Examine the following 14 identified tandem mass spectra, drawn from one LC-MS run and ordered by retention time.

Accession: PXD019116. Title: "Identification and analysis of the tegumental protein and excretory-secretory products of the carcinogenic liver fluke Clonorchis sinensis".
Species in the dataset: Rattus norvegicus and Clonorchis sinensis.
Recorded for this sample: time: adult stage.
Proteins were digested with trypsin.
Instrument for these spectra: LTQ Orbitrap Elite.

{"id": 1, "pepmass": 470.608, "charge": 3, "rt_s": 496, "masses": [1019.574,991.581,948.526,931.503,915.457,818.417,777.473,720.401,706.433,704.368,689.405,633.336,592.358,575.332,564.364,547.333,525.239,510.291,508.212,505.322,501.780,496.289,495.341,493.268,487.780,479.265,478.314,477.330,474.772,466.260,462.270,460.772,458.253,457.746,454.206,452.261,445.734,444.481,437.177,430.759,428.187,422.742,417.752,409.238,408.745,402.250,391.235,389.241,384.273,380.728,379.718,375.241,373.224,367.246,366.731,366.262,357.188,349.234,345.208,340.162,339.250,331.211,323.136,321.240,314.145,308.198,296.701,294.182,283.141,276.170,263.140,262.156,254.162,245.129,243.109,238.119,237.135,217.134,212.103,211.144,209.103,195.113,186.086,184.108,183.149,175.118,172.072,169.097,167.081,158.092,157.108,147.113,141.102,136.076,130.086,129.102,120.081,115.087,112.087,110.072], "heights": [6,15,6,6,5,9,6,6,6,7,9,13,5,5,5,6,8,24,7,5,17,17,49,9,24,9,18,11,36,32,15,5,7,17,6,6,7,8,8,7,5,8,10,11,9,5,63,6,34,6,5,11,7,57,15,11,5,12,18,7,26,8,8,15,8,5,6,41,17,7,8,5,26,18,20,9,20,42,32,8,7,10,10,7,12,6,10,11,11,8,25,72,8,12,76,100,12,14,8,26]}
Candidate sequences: {"RPIKPNAGNAPFK": "99%"}
Labelled peaks: imm R-NH3 (112.09); imm F (120.08); y1-H2O (129.10); y1-NH3 (130.09); int(AP-CO) (141.10); y1 (147.11); int(NA-CO) (158.09); int(AP) (169.10); int(GN) (172.07); b3-H2O++ (175.12); int(PI-CO) (183.15); int(PN-CO) (184.11); int(NA) (186.09); int(PI) (211.14); int(PN) (212.10); int(PF-CO) (217.13); b2-NH3 (237.14); int(NAG) (243.11); int(PF) (245.13); b2 (254.16); y2-H2O (276.17); int(PNA) (283.14); y2 (294.18); b5++ (296.70); int(AGNA) (314.15); a3 (339.25); int(PNAG) (340.16); b6-NH3++ (345.21); b3-H2O (349.23); b3 (367.25); y3-H2O (373.22); b7-NH3++ (380.73); b7++ (389.24); y3 (391.24); b8-H2O++ (408.75); b8-NH3++ (409.24); b8++ (417.75); int(PNAGN) (454.21); y4 (462.27); b9-NH3++ (466.26); b9++ (474.77); b4-H2O (477.33); b4-NH3 (478.31); b4 (495.34); b10-NH3++ (501.78); b10++ (510.29); int(PNAGNA) (525.24); y6 (633.34); b6-NH3 (689.41); y7 (704.37); b6 (706.43); b7 (777.47); y8 (818.42); y9 (915.46); b9-NH3 (931.50); a10 (991.58); b10 (1019.57)

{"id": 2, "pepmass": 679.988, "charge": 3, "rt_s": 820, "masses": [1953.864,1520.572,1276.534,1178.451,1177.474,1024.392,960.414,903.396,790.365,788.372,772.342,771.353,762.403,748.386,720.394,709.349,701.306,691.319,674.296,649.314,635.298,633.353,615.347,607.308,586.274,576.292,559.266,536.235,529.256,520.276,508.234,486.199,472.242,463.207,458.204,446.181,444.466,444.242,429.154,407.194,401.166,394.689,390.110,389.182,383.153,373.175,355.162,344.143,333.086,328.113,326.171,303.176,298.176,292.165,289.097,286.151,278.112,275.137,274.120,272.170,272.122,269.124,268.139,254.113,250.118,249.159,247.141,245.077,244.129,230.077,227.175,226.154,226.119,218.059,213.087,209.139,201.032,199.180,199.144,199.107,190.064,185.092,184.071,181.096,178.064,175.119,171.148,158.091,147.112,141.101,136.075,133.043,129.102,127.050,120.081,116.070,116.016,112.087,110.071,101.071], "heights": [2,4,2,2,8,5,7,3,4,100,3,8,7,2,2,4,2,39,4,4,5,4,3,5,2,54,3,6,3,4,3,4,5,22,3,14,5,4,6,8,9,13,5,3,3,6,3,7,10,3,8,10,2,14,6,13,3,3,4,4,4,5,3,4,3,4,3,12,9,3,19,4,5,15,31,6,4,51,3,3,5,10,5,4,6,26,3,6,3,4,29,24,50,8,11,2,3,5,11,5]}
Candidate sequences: {"ILYKDEVGC(+57.02)GDPDIC(+57.02)QR": "99%"}
Labelled peaks: imm Q (101.07); imm R-NH3 (112.09); imm C(cam) (133.04); imm Y (136.08); y1-NH3 (158.09); y1 (175.12); int(DP-CO) (185.09); int(GC(+57.02)-CO) (190.06); a2 (199.18); int(DP) (213.09); int(GC(+57.02)) (218.06); b2 (227.18); int(KD) (244.13); int(DE) (245.08); int(IC(+57.02)) (274.12); y2-NH3 (286.15); int(C(+57.02)Q) (289.10); int(YK) (292.17); y2 (303.18); int(PDI) (326.17); int(DPD) (328.11); int(C(+57.02)GD) (333.09); int(DEV) (344.14); int(GC(+57.02)GD) (390.11); y6++ (394.69); int(DEVG) (401.17); int(YKD) (407.19); y3-NH3 (446.18); y3 (463.21); int(KDEV) (472.24); int(PDIC(+57.02)) (486.20); int(LYKD) (520.28); int(YKDE) (536.24); y4-NH3 (559.27); y4 (576.29); b5-H2O (615.35); y5 (691.32); b6 (762.40); y6 (788.37); y7 (903.40); y8 (960.41); y10 (1177.47); y11 (1276.53)

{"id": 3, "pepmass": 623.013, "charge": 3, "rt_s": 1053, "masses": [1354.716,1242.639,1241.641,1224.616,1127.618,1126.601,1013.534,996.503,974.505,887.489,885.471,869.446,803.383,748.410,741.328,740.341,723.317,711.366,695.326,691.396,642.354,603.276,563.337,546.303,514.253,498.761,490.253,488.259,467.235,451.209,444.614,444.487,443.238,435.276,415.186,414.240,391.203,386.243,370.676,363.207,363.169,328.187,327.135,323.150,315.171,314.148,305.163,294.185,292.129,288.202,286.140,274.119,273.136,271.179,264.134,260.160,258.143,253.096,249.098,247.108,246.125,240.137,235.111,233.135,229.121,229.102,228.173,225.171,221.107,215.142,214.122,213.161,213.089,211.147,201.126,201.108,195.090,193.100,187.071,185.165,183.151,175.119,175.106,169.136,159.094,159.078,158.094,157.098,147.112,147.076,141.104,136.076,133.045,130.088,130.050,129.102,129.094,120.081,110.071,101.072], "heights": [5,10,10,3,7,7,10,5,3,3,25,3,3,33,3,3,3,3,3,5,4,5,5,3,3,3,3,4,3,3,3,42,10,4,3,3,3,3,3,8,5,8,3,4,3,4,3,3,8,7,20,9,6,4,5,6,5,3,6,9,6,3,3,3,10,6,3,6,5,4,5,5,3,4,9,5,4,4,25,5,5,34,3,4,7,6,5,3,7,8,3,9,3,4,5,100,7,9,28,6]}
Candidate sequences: {"VKGEVLDLQHGQQFLR": "99%"}
Labelled peaks: imm Q (101.07); imm H (110.07); imm F (120.08); y1-NH3 (158.09); y1 (175.12); b2-NH3 (211.15); b2 (228.17); y2-NH3 (271.18); int(GEV) (286.14); y2 (288.20); int(GQQ) (314.15); int(VLD) (328.19); a4 (386.24); b4 (414.24); y3 (435.28); y7++ (443.24); int(QHGQ) (451.21); y8-NH3++ (498.76); y4-NH3 (546.30); y4 (563.34); y5 (691.40); y6 (748.41); y7 (885.47); y8-NH3 (996.50); y8 (1013.53); y9 (1126.60); y10-NH3 (1224.62); y10 (1241.64); y10 iso1 (1242.64); y11 (1354.72)

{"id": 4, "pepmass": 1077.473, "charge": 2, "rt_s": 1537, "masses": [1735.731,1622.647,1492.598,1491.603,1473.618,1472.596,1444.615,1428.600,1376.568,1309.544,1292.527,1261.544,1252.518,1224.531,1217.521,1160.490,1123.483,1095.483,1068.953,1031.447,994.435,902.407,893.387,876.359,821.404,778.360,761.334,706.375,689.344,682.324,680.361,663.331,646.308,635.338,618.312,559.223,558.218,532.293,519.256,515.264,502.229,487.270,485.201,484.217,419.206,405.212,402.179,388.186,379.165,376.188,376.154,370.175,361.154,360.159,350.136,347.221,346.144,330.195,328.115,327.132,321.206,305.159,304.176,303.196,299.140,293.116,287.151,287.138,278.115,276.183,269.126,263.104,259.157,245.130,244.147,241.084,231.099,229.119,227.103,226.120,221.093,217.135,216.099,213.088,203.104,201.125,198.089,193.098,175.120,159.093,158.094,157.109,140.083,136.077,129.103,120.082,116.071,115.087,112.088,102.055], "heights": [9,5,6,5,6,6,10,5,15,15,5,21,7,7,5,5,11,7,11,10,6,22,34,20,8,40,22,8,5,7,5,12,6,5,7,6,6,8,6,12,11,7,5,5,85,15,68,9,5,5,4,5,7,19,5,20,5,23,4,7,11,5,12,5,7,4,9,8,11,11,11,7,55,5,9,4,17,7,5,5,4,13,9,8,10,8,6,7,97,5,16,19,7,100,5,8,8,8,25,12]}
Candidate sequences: {"RFDLMDDTEEGYYNTER": "99%"}
Labelled peaks: imm E (102.06); imm R-NH3 (112.09); imm F (120.08); imm Y (136.08); y1-H2O (157.11); y1-NH3 (158.09); y1 (175.12); int(GY-CO) (193.10); int(NT-H2O) (198.09); int(DL-CO) (201.13); int(TE-CO) (203.10); int(TE-H2O) (213.09); int(NT) (216.10); int(GY) (221.09); int(DL) (229.12); int(TE) (231.10); int(FD) (263.10); a2 (276.18); int(YN) (278.12); y2-NH3 (287.14); b2-NH3 (287.15); b2 (304.18); int(EGY) (350.14); int(DLM) (360.16); int(YNT-H2O) (361.15); int(FDL) (376.19); int(YNT) (379.17); y3-NH3 (388.19); b3-NH3 (402.18); y3 (405.21); b3 (419.21); y4-NH3 (502.23); b4-NH3 (515.26); y4 (519.26); b4 (532.29); a5 (635.34); b5-NH3 (646.31); b5 (663.33); y5 (682.32); b6-NH3 (761.33); b6 (778.36); b7-NH3 (876.36); b7 (893.39); y7 (902.41); b8 (994.44); y8 (1031.45); precursor-NH3++ (1068.95); a9 (1095.48); b9 (1123.48); y9 (1160.49); a10 (1224.53); b10 (1252.52); y10 (1261.54); b11-NH3 (1292.53); b11 (1309.54); y11 (1376.57); a12 (1444.62); b12 (1472.60); y12 (1491.60); y12 iso1 (1492.60); y13 (1622.65); y14 (1735.73)

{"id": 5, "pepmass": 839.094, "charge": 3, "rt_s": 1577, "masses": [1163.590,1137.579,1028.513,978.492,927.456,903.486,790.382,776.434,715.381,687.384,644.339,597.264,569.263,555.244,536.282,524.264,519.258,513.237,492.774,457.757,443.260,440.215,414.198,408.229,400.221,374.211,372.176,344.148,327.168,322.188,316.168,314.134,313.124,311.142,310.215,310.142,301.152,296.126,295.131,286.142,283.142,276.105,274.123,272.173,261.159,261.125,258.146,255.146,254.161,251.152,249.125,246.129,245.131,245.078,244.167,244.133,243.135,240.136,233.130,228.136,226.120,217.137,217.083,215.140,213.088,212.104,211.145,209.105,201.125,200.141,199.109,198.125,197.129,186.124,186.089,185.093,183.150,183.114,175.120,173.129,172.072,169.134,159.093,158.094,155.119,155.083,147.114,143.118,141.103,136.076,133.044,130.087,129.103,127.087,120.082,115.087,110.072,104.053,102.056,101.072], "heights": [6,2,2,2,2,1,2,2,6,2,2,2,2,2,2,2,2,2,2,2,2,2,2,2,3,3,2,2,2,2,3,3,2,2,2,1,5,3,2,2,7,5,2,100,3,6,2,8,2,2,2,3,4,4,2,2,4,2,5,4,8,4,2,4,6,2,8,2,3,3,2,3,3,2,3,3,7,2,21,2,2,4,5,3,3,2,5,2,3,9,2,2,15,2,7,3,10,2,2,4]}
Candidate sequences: {"KVGDPFAPDTVQGPQVDEVQFNK": "90%"}
Labelled peaks: imm Q (101.07); imm E (102.06); imm F (120.08); y1-H2O (129.10); y1-NH3 (130.09); y1 (147.11); b2-NH3 (211.15); b5-H2O++ (240.14); y2-NH3 (244.13); y2 (261.16); b4 (400.22); y3 (408.23); y7++ (440.22); y4-NH3 (519.26); y4 (536.28); b6 (644.34); a7 (687.38); b7 (715.38); b9 (927.46); y8 (978.49); b10 (1028.51)

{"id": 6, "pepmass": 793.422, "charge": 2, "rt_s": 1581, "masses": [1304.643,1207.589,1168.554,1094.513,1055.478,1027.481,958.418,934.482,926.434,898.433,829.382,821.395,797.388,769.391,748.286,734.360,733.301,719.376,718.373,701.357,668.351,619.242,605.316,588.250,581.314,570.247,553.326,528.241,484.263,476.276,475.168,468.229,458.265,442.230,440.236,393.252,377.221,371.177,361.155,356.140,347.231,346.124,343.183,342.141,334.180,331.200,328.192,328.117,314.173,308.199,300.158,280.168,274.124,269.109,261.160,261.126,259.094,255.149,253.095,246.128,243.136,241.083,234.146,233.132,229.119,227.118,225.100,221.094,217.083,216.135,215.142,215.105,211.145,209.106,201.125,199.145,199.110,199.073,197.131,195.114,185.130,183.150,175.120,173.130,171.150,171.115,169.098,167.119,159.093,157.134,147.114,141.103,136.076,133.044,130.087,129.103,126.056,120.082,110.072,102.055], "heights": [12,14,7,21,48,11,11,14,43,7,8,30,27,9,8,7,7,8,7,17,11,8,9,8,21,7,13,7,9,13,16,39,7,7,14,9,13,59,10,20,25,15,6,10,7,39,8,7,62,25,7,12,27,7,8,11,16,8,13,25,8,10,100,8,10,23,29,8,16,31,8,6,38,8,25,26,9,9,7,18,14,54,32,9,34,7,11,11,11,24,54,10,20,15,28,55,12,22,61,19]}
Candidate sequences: {"LAPPLC(+57.02)ISEEELSK": "99%"}
Labelled peaks: imm E (102.06); y1-H2O (129.10); y1-NH3 (130.09); imm C(cam) (133.04); y1 (147.11); a2 (157.13); b2-H2O (167.12); b2 (185.13); y2-H2O (216.14); y2 (234.15); int(PPL) (308.20); int(SEE-H2O) (328.12); int(SEE) (346.12); y3 (347.23); int(C(+57.02)IS) (361.16); int(PLC(+57.02)) (371.18); y4-H2O (458.27); int(PPLC(+57.02)) (468.23); int(SEEE) (475.17); y4 (476.28); int(PLC(+57.02)I) (484.26); int(PPLC(+57.02)I) (581.31); y5 (605.32); int(PPLC(+57.02)IS) (668.35); y12++ (701.36); y6 (734.36); y7 (821.40); y8 (934.48); y9 (1094.51); y10 (1207.59); y11 (1304.64)

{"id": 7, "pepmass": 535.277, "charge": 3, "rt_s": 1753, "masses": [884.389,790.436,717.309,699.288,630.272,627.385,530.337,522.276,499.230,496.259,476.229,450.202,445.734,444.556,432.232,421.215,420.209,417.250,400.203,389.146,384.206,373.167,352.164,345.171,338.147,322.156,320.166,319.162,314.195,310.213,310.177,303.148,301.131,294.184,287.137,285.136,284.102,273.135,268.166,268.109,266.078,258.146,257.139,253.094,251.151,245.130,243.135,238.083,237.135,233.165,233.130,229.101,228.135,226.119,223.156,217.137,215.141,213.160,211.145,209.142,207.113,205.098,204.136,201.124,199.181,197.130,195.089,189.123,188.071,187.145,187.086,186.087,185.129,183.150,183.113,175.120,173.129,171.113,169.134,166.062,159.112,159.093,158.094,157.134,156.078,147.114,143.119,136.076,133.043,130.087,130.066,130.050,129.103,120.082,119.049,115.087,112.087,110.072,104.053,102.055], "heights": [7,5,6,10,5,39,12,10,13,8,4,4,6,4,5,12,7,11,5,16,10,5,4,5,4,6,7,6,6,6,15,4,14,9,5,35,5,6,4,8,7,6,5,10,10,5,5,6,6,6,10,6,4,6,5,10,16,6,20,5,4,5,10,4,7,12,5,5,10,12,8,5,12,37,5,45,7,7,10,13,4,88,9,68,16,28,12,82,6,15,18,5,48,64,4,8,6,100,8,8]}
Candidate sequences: {"FHVDMSPYPLIER": "99%"}
Labelled peaks: imm E (102.06); imm M (104.05); imm H (110.07); imm R-NH3 (112.09); imm F (120.08); imm Y (136.08); y1-NH3 (158.09); y1 (175.12); a2 (257.14); b2 (285.14); y2-NH3 (287.14); y5++ (314.20); int(HVD) (352.16); b3 (384.21); y3 (417.25); b4 (499.23); y4 (530.34); y5 (627.39); b5 (630.27); b6-H2O (699.29); b6 (717.31); y6 (790.44)

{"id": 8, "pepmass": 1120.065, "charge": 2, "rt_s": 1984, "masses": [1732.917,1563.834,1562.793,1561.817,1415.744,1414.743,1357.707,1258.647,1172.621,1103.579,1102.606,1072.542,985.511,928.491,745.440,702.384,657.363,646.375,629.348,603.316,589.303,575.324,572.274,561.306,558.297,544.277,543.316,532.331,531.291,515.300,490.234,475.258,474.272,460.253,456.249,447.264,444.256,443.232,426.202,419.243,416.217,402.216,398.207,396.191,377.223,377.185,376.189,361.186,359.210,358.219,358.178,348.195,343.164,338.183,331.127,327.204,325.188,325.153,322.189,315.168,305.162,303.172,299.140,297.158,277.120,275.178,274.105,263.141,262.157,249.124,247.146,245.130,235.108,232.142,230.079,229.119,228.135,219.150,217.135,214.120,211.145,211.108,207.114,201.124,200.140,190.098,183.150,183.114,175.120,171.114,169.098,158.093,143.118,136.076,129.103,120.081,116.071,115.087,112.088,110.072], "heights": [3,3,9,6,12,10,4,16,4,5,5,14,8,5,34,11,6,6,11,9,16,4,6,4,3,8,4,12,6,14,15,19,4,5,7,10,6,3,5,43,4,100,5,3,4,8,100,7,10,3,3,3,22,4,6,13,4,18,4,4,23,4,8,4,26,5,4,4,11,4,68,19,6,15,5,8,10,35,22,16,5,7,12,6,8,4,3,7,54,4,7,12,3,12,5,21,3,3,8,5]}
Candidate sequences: {"AYTGDGLFGVSVSGPTAQAVEGR": "99%"}
Labelled peaks: imm R-NH3 (112.09); imm F (120.08); imm Y (136.08); y1-NH3 (158.09); y1 (175.12); a2 (207.11); y2 (232.14); b2 (235.11); y3 (361.19); y4-NH3 (443.23); y4 (460.25); y5 (531.29); y9 (928.49); y10 (985.51); y11 (1072.54); y13 (1258.65); y14 (1357.71); y15 (1414.74); y15 iso1 (1415.74); y16 (1561.82)

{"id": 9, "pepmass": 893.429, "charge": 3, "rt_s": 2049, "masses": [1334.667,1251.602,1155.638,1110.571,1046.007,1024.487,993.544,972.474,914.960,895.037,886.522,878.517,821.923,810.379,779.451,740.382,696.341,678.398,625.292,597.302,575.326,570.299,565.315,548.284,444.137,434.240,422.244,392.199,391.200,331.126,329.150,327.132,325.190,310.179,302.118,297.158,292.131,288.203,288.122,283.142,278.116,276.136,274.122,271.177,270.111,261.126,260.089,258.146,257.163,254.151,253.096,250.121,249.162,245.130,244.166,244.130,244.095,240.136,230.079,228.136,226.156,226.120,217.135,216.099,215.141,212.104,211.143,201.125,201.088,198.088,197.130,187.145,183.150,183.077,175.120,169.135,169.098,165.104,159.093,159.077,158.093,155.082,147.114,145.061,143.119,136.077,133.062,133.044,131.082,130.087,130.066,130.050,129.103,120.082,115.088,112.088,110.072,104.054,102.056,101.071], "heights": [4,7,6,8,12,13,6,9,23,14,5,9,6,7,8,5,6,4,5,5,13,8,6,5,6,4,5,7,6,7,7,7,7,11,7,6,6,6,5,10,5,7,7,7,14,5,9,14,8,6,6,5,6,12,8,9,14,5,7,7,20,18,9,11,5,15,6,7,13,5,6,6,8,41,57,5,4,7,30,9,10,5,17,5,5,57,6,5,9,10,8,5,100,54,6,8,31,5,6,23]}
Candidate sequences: {"(+42.01)-SASGDKFDWYQSDRDVTINYLR": "99%"}
Labelled peaks: imm Q (101.07); a1 (102.06); imm R-NH3 (112.09); imm F (120.08); b1 (130.05); imm Y (136.08); y1-NH3 (158.09); imm W (159.09); y1 (175.12); b2-H2O (183.08); int(ASG-H2O) (198.09); b2 (201.09); int(ASG) (216.10); int(SGD) (260.09); b3-H2O (270.11); y2-NH3 (271.18); b3 (288.12); y2 (288.20); b4-H2O (327.13); int(QSD) (331.13); int(DKF) (391.20); y3-NH3 (434.24); y4-NH3 (548.28); y4 (565.32); y9++ (575.33); y5 (678.40); y12++ (740.38); y6 (779.45); y13++ (821.92); y7 (878.52); y14++ (914.96); y15++ (972.47); y8 (993.54); y16++ (1046.01); y11-NH3 (1334.67)

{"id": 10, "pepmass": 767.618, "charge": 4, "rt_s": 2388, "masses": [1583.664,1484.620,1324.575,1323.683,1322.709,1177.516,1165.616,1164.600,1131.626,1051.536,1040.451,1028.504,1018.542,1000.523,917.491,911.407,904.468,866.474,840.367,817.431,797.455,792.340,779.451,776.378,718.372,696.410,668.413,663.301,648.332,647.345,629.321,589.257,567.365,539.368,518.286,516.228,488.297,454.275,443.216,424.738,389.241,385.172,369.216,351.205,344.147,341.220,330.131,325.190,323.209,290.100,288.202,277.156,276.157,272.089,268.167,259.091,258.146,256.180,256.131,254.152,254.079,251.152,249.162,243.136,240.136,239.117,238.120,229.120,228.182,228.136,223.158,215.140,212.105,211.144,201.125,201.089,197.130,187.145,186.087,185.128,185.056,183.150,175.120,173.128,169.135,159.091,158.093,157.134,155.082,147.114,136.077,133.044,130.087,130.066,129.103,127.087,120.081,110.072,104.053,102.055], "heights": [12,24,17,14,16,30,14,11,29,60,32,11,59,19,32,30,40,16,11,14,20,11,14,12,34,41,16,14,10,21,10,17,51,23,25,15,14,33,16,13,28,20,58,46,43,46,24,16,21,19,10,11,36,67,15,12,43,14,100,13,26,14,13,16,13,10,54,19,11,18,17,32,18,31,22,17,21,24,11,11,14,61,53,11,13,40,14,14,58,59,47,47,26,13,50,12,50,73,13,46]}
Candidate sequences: {"RVPTIETC(+57.02)ALDDLVC(+57.02)FHEANMQYER": "99%"}
Labelled peaks: imm E (102.06); imm M (104.05); imm H (110.07); imm F (120.08); imm C(cam) (133.04); imm Y (136.08); y1-NH3 (158.09); y1 (175.12); a2 (228.18); b2 (256.18); int(LDD) (344.15); int(DDLV) (443.22); b4 (454.28); a5 (539.37); b5 (567.37); y9++ (589.26); a6 (668.41); b6 (696.41); b7-H2O (779.45); y12++ (792.34); b7 (797.46); y6 (840.37); y7 (911.41); a9 (1000.52); b9 (1028.50); y8 (1040.45); y9 (1177.52); y10 (1324.58); y11 (1484.62); y12 (1583.66)

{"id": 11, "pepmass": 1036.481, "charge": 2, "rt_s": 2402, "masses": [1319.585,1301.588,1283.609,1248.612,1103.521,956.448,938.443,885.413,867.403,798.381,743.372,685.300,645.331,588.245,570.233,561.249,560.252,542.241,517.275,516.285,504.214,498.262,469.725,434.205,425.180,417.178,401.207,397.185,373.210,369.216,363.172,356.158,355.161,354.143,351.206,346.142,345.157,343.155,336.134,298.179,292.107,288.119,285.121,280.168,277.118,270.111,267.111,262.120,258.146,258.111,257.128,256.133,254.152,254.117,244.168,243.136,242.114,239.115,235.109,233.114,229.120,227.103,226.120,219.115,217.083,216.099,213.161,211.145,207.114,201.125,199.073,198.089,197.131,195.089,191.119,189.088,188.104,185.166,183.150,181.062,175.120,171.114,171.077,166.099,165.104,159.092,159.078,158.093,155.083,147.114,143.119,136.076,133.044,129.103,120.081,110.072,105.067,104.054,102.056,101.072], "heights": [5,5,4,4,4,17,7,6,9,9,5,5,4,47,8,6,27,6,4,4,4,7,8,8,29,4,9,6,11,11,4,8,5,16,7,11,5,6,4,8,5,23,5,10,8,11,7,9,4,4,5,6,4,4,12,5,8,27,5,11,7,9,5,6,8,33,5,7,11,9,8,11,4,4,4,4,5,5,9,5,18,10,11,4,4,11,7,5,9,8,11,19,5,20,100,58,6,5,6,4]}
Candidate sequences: {"HTDAYPLSAFESFNTSAVD": "99%"}
Labelled peaks: imm E (102.06); imm H (110.07); imm F (120.08); imm Y (136.08); y2 (233.11); b2 (239.12); int(SAV) (258.15); int(TDA-H2O) (270.11); int(PLS-H2O) (280.17); int(TDA) (288.12); int(PLS) (298.18); b3-H2O (336.13); b3 (354.14); int(PLSA) (369.22); a4 (397.19); b4 (425.18); b9-H2O++ (469.73); int(PLSAF) (516.29); a5 (560.25); b5-H2O (570.23); b5 (588.25); int(PLSAFE) (645.33); b6 (685.30); b7 (798.38); b8-H2O (867.40); b8 (885.41); b9-H2O (938.44); b9 (956.45); b10 (1103.52); b12-H2O (1301.59); b12 (1319.59)

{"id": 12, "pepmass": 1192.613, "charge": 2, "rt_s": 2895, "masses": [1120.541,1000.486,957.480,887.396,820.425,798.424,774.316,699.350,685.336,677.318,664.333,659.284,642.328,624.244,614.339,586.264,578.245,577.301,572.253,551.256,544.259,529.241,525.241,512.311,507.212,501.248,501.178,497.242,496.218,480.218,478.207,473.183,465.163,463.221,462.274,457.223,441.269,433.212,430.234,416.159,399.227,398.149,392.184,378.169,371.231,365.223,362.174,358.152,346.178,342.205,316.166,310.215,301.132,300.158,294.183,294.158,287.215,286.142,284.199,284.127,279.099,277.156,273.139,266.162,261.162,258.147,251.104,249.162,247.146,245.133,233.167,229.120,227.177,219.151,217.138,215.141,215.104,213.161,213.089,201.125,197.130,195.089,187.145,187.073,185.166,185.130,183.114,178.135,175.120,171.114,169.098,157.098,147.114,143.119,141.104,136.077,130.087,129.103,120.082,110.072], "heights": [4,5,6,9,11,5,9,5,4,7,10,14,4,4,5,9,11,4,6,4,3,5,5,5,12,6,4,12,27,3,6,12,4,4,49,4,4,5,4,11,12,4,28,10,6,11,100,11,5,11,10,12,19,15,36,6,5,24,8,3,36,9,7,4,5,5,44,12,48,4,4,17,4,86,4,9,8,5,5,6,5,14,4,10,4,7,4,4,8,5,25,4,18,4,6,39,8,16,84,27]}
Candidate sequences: {"FVDYLDAVILDYHGVSDPAFK": "99%"}
Labelled peaks: imm H (110.07); imm F (120.08); y1-H2O (129.10); y1-NH3 (130.09); imm Y (136.08); int(PA-CO) (141.10); int(AV-CO) (143.12); y1 (147.11); int(GV) (157.10); int(PA) (169.10); int(AV) (171.11); int(VI-CO) (185.17); int(DA) (187.07); int(HG) (195.09); int(LD-CO) (201.13); int(DP) (213.09); int(VI) (213.16); int(VD) (215.10); a2 (219.15); int(IL) (227.18); int(LD) (229.12); b2 (247.15); int(DY-CO) (251.10); y2-NH3 (277.16); int(DY) (279.10); int(DPA) (284.13); int(AVI) (284.20); int(DAV) (286.14); int(HGV) (294.16); y2 (294.18); int(LDA) (300.16); int(YH) (301.13); int(PAF) (316.17); int(ILD) (342.21); int(YHG) (358.15); b3 (362.17); y3 (365.22); int(VDY) (378.17); int(DYL) (392.18); int(LDAV) (399.23); int(DYH) (416.16); int(YHGV) (457.22); y4 (462.27); int(YLDA) (463.22); int(DYHG) (473.18); a4 (497.24); int(DYLD) (507.21); b4 (525.24); int(LDYH) (529.24); y5 (577.30); y6 (664.33); y8 (820.43); y9 (957.48); y10 (1120.54)

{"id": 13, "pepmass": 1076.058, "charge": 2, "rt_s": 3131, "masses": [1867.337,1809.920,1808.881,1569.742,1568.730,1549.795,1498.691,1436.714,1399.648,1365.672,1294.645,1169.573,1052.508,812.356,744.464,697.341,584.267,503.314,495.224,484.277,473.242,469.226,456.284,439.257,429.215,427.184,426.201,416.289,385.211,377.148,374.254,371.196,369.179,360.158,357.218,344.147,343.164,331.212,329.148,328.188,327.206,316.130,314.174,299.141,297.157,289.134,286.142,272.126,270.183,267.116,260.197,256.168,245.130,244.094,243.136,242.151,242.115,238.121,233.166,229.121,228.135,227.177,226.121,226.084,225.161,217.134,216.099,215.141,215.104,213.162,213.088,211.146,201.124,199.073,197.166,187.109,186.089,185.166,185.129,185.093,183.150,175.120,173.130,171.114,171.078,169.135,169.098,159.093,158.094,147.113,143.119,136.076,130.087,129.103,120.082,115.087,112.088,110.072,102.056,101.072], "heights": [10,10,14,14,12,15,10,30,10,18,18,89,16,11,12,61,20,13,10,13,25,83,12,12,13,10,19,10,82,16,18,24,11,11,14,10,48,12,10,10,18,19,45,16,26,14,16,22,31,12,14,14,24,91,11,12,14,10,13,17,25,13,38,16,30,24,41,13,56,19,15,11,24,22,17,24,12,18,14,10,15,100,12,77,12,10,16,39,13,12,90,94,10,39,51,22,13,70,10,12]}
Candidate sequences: {"NEVTSAIAALEWYAEEAKR": "99%"}
Labelled peaks: imm E (102.06); imm R-NH3 (112.09); imm Y (136.08); y1-NH3 (158.09); imm W (159.09); y1 (175.12); a2 (216.10); b2-H2O (226.08); b2 (244.09); int(AIA) (256.17); int(ALE) (314.17); b3 (343.16); y3-NH3 (357.22); y3 (374.25); int(AALE) (385.21); b4-H2O (426.20); b4-NH3 (427.18); int(LEW) (429.22); b6-H2O (584.27); b7-H2O (697.34); y8 (1052.51); y10 (1294.65); y11 (1365.67); y12 (1436.71); y13 (1549.80)

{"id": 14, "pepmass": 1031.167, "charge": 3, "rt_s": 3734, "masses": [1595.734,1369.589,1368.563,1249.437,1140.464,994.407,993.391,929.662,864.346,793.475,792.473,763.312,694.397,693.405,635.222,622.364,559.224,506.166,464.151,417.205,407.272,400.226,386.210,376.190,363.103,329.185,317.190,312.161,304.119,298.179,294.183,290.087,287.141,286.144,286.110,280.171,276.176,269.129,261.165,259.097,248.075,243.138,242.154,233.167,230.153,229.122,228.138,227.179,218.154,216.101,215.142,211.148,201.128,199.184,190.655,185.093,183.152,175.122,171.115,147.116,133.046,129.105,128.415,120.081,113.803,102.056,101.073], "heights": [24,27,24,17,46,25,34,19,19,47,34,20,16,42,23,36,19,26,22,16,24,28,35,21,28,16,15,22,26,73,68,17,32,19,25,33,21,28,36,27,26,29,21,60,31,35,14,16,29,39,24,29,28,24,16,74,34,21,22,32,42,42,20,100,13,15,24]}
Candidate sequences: {"TKESC(+57.02)EEEFIDLLEC(+57.02)SDTIVASQIFK": "90%"}
Labelled peaks: imm Q (101.07); imm E (102.06); imm F (120.08); y1-H2O (129.11); imm C(cam) (133.05); y1 (147.12); b2 (230.15); int(ASQ-H2O) (269.13); y2-H2O (276.18); int(SDT-H2O) (286.11); int(ASQ) (287.14); y2 (294.18); int(SDT) (304.12); int(SQI) (329.19); int(C(+57.02)SD) (363.10); int(FID) (376.19); int(VASQ) (386.21); int(ASQI) (400.23); y3 (407.27); int(SDTI) (417.21); int(C(+57.02)SDT) (464.15); y5 (622.36); y6 (693.41); y7 (792.47); b7 (864.35); b8 (993.39); b9 (1140.46); b11 (1368.56)